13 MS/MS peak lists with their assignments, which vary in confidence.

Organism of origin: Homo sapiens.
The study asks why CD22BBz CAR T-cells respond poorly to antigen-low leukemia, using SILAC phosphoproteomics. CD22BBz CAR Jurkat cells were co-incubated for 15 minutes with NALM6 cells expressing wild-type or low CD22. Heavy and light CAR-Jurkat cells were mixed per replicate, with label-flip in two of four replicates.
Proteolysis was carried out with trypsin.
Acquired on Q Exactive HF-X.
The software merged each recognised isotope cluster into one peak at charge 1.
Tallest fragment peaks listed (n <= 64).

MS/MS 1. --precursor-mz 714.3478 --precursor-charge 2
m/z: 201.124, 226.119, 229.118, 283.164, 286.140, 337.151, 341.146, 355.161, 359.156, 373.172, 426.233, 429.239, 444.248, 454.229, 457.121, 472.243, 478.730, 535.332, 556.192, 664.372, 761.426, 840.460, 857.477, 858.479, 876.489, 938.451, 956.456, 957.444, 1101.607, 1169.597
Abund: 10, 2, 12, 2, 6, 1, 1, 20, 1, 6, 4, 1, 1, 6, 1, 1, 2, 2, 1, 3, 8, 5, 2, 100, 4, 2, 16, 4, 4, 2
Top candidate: DLGSVPPELTAS(+79.97)R(+6.02)
Probability correct: 0.60
Lower-ranked matches: DLGSVPPELT(+79.97)ASR(+6.02) (prob. 0.40)
The fragments leave the site open.
Organism: Homo sapiens
Identified fragments (first sequence):
ion	m/z
y8	956.46
y8 2+	478.73
b2	229.12
b3	286.14
b4	373.17
b5	472.24
y5-H3PO4	535.33
y6-H3PO4	664.37
y7-H3PO4	761.43
y8-H3PO4	858.48
y8-H2O	938.45
y11-H3PO4	1101.61
b4-H2O	355.16
b5-H2O	454.23
a2	201.12
a5	444.25
y8 13C	957.44

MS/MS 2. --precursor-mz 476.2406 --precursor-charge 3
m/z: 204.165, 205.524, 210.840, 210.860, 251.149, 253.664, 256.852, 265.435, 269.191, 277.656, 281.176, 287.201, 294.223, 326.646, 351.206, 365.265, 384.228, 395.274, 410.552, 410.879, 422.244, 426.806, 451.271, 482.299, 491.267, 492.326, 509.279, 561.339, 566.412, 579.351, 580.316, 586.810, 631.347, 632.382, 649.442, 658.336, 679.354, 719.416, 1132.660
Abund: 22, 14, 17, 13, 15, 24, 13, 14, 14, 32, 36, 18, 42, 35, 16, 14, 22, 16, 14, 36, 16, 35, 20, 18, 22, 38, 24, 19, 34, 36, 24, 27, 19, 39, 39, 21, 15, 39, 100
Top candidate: R(+6.02)SATSTSAS(+79.97)PTLR(+6.02)
Probability correct: 0.90
Lower-ranked matches: R(+6.02)SATSTS(+79.97)ASPTLR(+6.02) (prob. 0.05)
The fragments leave the site open.
Monoisotopic mass: 1425.7016 Da
Organism: Homo sapiens
Identified fragments (first sequence):
ion	m/z
y2	294.22
y3	395.27
y4	492.33
b4	422.24
b5	509.28
y5-H3PO4	561.34
y5-H3PO4 2+	281.18
y6-H3PO4	632.38
y7-H3PO4	719.42
b5-H2O	491.27
b7-H2O	679.35

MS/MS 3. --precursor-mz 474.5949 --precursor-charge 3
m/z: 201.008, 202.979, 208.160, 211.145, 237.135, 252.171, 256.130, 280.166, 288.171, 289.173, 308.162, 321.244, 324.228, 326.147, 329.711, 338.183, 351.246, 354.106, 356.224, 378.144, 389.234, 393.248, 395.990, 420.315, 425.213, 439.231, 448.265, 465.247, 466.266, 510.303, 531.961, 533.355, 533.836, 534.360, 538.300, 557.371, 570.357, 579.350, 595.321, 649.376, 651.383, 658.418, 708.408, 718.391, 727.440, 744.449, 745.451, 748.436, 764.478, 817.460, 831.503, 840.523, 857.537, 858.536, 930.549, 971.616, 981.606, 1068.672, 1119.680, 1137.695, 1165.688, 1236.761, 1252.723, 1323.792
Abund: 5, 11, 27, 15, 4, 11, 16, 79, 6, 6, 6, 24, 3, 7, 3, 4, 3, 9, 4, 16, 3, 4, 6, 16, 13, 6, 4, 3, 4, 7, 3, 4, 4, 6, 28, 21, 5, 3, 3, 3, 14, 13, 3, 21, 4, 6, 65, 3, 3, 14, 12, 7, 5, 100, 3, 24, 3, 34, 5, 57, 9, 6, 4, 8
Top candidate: S(+79.97)VSPLLSTHVLGK(+4.03)
Probability correct: 0.50
Lower-ranked matches: SVS(+79.97)PLLSTHVLGK(+4.03) (prob. 0.45)
The fragments leave the site open.
Organism: Homo sapiens
Identified fragments (first sequence):
ion	m/z
y2	208.16
y3	321.24
y4	420.32
y5	557.37
y6	658.42
y6 2+	329.71
y7	745.45
y8	858.54
y9	971.62
y10	1068.67
b3	354.11
y7-H2O	727.44
y8-H2O	840.52
y11-H2O	1137.70
y12-H2O	1236.76
b3-H3PO4	256.13
b5-H3PO4	466.27
b6-H3PO4	579.35
PL internal	211.15
HV internal	237.14
PLL internal	324.23
STH internal	326.15
THV internal	338.18
STHV internal	425.21
LSTH internal	439.23
PLLSTH internal	649.38

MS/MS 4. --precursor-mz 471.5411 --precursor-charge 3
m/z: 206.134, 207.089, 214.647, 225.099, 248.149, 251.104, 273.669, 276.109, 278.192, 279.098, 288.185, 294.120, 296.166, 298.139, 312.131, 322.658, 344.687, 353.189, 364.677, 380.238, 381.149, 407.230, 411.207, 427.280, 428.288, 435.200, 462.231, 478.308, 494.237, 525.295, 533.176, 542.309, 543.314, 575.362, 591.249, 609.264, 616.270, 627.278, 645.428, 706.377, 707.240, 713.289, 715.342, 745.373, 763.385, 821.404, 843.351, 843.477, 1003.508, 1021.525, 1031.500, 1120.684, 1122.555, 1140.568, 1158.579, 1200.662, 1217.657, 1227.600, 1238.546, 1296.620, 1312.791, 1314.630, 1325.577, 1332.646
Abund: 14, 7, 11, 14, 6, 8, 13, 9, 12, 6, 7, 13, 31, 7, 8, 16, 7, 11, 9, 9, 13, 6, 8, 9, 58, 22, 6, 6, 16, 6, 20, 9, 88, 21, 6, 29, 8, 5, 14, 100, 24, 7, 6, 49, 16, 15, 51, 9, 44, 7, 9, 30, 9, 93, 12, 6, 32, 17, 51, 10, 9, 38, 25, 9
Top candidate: SSHS(+79.97)LDYDK(+4.03)DR(+6.02)
Probability correct: 0.55
Lower-ranked matches: SS(+79.97)HSLDYDK(+4.03)DR(+6.02) (prob. 0.25); S(+79.97)SHSLDYDK(+4.03)DR(+6.02) (prob. 0.15)
The fragments leave the site open.
Organism: Homo sapiens
Identified fragments (first sequence):
ion	m/z
y2	296.17
y3	428.29
y3 2+	214.65
y4	543.31
y5	706.38
y6	821.40
y6 2+	411.21
y9	1238.55
y10	1325.58
b3	312.13
b6	707.24
y3-NH3 2+	206.13
y4-H2O	525.30
y5-H2O 2+	344.69
y8-H3PO4	1003.51
y9-H3PO4	1140.57
y10-H3PO4	1227.60
b3-H2O	294.12
b4-H3PO4	381.15
b5-H3PO4	494.24
b6-H3PO4	609.26
SH-H2O internal	207.09
SH internal	225.10
DY-CO internal	251.10
DY internal	279.10
HS(+79.97)LD internal	533.18

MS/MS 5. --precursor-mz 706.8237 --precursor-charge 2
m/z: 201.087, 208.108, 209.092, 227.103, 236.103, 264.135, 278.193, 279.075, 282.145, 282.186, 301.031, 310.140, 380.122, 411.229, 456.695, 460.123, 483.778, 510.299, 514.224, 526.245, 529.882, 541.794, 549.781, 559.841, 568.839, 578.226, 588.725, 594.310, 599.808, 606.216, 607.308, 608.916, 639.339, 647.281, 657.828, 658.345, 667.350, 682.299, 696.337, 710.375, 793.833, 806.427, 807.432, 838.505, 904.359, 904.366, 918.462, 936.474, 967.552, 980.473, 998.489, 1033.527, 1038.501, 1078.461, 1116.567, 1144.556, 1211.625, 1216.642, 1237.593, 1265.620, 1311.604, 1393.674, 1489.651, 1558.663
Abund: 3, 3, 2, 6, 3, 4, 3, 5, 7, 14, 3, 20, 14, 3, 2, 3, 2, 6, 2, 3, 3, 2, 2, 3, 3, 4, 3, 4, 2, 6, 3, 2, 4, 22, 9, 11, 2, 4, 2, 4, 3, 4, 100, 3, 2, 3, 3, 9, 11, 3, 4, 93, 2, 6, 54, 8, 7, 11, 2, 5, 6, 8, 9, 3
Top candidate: TPT(+79.97)PEPAEVETR(+6.02)
Probability correct: 0.90
Lower-ranked matches: T(+79.97)PTPEPAEVETR(+6.02) (prob. 0.05)
The fragments leave the site open.
Monoisotopic mass: 1411.6328 Da
Organism: Homo sapiens
Identified fragments (first sequence):
ion	m/z
y2	282.19
y3	411.23
y4	510.30
y5	639.34
y6	710.38
y7	807.43
y8	936.47
y9	1033.53
y11	1311.60
b3	380.12
b5	606.22
y8-H2O	918.46
y10-H3PO4	1116.57
y11-H3PO4 2+	607.31
b3-H3PO4	282.15
a5	578.23
precursor-H3PO4 2+	657.83
AE internal	201.09
PE-H2O internal	209.09
PE internal	227.10
PT(+79.97) internal	279.08
PAEVE internal	526.25

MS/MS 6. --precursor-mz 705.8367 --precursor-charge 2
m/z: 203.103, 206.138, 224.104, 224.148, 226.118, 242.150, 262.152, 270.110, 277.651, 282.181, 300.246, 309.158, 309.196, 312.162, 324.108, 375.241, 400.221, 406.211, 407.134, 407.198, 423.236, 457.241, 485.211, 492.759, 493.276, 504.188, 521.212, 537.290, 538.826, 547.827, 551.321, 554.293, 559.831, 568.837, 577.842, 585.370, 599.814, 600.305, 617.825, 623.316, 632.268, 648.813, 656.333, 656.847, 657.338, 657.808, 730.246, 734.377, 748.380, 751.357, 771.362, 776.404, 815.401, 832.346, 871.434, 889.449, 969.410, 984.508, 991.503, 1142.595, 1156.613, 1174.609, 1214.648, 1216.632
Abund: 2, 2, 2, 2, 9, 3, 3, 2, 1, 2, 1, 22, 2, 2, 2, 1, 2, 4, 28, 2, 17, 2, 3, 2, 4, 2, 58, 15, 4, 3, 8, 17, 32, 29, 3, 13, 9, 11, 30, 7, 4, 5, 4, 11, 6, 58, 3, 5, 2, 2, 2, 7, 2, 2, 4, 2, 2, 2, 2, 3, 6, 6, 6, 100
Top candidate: VAASLHNT(+79.97)PMGAR(+6.02)
Probability correct: 0.90
Lower-ranked matches: none close
Monoisotopic mass: 1409.6582 Da
Organism: Homo sapiens
Identified fragments:
ion	m/z
y3	309.20
y5	537.29
y7	832.35
y8	969.41
y8 2+	485.21
b3	242.15
y7-H3PO4	734.38
y8-H3PO4	871.43
y9-H3PO4	984.51
y9-H3PO4 2+	492.76
b8-H3PO4	776.40
precursor-H3PO4 2+	656.85
precursor-H3PO4 2+ 13C	657.34

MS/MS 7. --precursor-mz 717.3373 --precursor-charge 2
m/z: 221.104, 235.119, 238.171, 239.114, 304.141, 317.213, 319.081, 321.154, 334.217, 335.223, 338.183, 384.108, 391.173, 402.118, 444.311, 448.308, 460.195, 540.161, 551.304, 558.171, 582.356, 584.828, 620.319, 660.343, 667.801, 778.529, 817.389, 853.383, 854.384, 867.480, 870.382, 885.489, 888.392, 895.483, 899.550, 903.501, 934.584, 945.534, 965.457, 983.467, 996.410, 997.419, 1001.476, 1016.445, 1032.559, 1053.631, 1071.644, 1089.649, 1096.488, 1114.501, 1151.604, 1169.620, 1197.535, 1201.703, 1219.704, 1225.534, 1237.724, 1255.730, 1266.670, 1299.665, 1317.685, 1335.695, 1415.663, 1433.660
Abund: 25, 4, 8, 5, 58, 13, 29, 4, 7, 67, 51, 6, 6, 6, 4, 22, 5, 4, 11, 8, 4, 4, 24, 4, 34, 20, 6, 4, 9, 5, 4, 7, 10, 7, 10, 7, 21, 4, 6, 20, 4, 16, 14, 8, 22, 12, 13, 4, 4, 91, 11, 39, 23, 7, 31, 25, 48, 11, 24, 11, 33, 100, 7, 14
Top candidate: S(+79.97)PHSS(+79.97)PTK(+4.03)LPSK(+4.03)
Probability correct: 0.98
Lower-ranked matches: none close
Monoisotopic mass: 1432.6604 Da
Organism: Homo sapiens
Identified fragments:
ion	m/z
y2	238.17
y3	335.22
y4	448.31
y7	778.53
y8	945.53
y9	1032.56
y10	1169.62
y11	1266.67
b3	402.12
y3-H2O	317.21
y9-H3PO4	934.58
y10-H3PO4	1071.64
y10-H2O	1151.60
b3-H3PO4	304.14
b3-H2O	384.11
b4-H3PO4	391.17
b5-H3PO4	558.17
b8-H3PO4	888.39
b9-H3PO4	1001.48
precursor	1433.66
PTK(+4.03)L internal	444.31

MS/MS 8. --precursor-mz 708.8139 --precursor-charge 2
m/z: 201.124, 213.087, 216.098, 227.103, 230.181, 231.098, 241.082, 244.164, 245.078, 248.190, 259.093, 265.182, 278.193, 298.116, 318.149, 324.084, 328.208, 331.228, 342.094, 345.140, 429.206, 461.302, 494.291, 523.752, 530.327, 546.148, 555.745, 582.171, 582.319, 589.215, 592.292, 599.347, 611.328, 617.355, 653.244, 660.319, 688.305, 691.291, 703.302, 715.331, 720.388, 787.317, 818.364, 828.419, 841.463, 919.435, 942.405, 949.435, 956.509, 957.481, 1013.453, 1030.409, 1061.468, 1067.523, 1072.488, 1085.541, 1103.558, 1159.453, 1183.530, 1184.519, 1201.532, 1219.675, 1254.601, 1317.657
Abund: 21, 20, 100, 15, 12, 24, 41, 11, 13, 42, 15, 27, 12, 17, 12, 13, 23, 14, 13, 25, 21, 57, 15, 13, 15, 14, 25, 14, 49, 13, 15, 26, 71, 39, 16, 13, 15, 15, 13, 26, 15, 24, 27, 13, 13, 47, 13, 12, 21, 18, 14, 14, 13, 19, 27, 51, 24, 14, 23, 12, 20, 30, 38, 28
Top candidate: SQEDEISS(+79.97)PVNK(+4.03)
Probability correct: 0.80
Lower-ranked matches: SQEDEIS(+79.97)SPVNK(+4.03) (prob. 0.15)
The fragments leave the site open.
Organism: Homo sapiens
Identified fragments (first sequence):
ion	m/z
y2	265.18
y4	461.30
y6	715.33
y7	828.42
y9	1072.49
y10	1201.53
b2	216.10
b3	345.14
b5	589.22
y5-H3PO4	530.33
y6-H3PO4	617.36
y10-H3PO4	1103.56
y10-H2O	1183.53
y10-NH3	1184.52

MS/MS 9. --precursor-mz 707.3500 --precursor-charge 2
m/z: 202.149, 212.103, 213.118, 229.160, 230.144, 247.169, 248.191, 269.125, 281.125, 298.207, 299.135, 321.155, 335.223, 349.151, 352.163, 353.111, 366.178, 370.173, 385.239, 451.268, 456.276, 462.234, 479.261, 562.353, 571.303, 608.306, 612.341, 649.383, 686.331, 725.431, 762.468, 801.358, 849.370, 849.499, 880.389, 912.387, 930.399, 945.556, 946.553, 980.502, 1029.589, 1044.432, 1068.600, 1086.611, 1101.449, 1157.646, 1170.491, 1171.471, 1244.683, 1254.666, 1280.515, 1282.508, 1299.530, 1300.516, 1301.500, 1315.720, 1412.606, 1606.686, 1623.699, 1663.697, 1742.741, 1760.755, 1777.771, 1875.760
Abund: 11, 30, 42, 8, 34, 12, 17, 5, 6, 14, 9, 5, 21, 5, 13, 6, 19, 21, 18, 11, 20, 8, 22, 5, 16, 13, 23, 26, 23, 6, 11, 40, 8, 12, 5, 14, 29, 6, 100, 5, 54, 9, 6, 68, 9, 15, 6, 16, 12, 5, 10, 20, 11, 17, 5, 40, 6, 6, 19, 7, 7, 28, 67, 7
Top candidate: ASAGT(+79.97)PSLSAGVSPK(+4.03)
Probability correct: 0.95
Lower-ranked matches: none close
Monoisotopic mass: 1412.6850 Da
Organism: Homo sapiens
Identified fragments:
ion	m/z
y2	248.19
y3	335.22
y6	562.35
y7	649.38
y8	762.47
y9	849.50
y10	946.55
y11-H3PO4	1029.59
y12-H3PO4	1086.61
y13-H3PO4	1157.65
y14-H3PO4	1244.68
b3-H2O	212.10
b4-H2O	269.13
b5-H3PO4	370.17

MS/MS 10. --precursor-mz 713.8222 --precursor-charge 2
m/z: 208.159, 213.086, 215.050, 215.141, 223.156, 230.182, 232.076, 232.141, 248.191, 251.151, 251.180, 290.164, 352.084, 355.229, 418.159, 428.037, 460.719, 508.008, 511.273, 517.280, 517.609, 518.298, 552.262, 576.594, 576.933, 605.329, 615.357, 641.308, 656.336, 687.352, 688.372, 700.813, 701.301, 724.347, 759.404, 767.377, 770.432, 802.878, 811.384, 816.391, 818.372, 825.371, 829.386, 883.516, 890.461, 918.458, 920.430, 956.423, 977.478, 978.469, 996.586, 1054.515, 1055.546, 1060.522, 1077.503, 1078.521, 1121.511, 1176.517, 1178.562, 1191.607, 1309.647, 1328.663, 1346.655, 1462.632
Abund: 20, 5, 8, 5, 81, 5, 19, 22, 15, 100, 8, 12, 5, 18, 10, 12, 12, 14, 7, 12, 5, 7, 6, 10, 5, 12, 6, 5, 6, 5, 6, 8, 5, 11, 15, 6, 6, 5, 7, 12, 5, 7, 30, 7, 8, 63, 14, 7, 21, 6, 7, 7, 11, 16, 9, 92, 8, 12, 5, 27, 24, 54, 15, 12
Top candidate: HLTSMAT(+79.97)SYFGK(+4.03)
Probability correct: 0.85
Lower-ranked matches: HLTSMATS(+79.97)YFGK(+4.03) (prob. 0.10)
The fragments leave the site open.
Monoisotopic mass: 1425.6302 Da
Identified fragments (first sequence):
ion	m/z
y2	208.16
y3	355.23
y4	518.30
y5	605.33
y10	1176.52
b2	251.15
b6	641.31
y6-H3PO4	688.37
y7-H3PO4	759.40
y8-H3PO4	890.46
y9-H3PO4	977.48
y10-H3PO4	1078.52
y11-H3PO4	1191.61
b5-H2O	552.26
b7-H3PO4	724.35
b8-H3PO4	811.38
b10-H3PO4	1121.51
b11-H3PO4	1178.56
a2	223.16
LT internal	215.14
y9-H3PO4 13C	978.47

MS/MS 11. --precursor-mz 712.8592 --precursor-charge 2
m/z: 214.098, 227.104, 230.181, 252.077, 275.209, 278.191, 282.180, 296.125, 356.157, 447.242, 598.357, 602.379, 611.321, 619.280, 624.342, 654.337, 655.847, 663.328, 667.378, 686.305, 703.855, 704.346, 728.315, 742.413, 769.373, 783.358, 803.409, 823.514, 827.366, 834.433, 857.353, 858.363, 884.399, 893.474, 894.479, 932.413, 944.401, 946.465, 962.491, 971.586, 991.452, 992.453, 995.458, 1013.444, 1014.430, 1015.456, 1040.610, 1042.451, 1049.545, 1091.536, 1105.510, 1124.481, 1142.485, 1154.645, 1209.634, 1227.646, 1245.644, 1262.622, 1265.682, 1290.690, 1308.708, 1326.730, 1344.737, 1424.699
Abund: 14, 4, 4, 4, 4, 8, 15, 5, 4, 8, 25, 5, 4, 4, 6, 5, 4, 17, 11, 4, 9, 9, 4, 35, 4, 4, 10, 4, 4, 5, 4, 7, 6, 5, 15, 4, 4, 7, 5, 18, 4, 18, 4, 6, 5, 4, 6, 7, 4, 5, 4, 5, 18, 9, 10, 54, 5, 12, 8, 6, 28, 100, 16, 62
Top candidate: ATNS(+79.97)PK(+4.03)PHMVPR(+6.02)
Probability correct: 0.75
Lower-ranked matches: AT(+79.97)NSPK(+4.03)PHMVPR(+6.02) (prob. 0.05); another sequence or form (prob. 0.20)
The fragments leave the site open.
Identified fragments (first sequence):
ion	m/z
y2	278.19
y6	742.41
y8	971.59
y9-H3PO4	1040.61
y10-H3PO4	1154.65
b4-H3PO4	356.16
b10-H3PO4	1049.55
precursor-H2O 2+	703.86
precursor-NH3 2+	704.35
precursor	1424.70

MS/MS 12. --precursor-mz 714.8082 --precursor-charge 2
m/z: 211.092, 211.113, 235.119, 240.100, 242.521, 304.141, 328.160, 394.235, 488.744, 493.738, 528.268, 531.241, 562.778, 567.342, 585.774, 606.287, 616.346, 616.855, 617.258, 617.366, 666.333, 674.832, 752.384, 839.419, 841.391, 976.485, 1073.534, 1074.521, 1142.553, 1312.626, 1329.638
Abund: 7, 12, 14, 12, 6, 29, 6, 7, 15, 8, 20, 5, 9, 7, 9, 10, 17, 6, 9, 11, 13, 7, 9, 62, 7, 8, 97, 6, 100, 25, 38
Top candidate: TSS(+79.97)PHSETQGWK(+4.03)
Probability correct: 0.50
Lower-ranked matches: TS(+79.97)SPHSETQGWK(+4.03) (prob. 0.25); T(+79.97)SSPHSETQGWK(+4.03) (prob. 0.15)
The fragments leave the site open.
Organism: Homo sapiens
Identified fragments (first sequence):
ion	m/z
y3	394.24
y6	752.38
y7	839.42
y8	976.49
y8 2+	488.74
y9	1073.53
y9-H2O 2+	528.27
y10-H3PO4	1142.55
PH internal	235.12
y9 13C	1074.52

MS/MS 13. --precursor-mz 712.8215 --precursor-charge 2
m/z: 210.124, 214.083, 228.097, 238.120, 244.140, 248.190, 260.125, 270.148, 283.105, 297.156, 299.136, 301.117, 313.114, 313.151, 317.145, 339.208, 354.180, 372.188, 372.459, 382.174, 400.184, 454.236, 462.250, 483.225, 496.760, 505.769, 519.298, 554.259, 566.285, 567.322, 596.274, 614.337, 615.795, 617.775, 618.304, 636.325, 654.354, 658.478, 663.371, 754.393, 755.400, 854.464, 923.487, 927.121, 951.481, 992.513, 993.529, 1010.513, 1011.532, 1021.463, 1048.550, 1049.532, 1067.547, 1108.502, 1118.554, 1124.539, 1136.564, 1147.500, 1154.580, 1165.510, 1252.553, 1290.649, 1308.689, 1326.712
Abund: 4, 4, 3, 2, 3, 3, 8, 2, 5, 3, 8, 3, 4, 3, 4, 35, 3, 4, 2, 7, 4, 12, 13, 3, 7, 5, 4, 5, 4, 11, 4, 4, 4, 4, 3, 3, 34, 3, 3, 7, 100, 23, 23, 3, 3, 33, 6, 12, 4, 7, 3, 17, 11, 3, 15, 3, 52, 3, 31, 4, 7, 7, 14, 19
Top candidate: TASGSS(+79.97)VTSLDGTR(+6.02)
Probability correct: 0.99
Lower-ranked matches: none close
Monoisotopic mass: 1423.6287 Da
Organism: Homo sapiens
Identified fragments:
ion	m/z
y3	339.21
y4	454.24
y5	567.32
y6	654.35
y7	755.40
y8	854.46
y9	1021.46
y10	1108.50
y11	1165.51
y12	1252.55
b3	260.13
b4	317.15
y9-H3PO4	923.49
y9-H3PO4 2+	462.25
y10-H3PO4	1010.51
y10-H3PO4 2+	505.77
y11-H3PO4	1067.55
y11-H2O	1147.50
y12-H3PO4	1154.58
y12-H2O 2+	617.78
b4-H2O	299.14
y10-H3PO4 13C	1011.53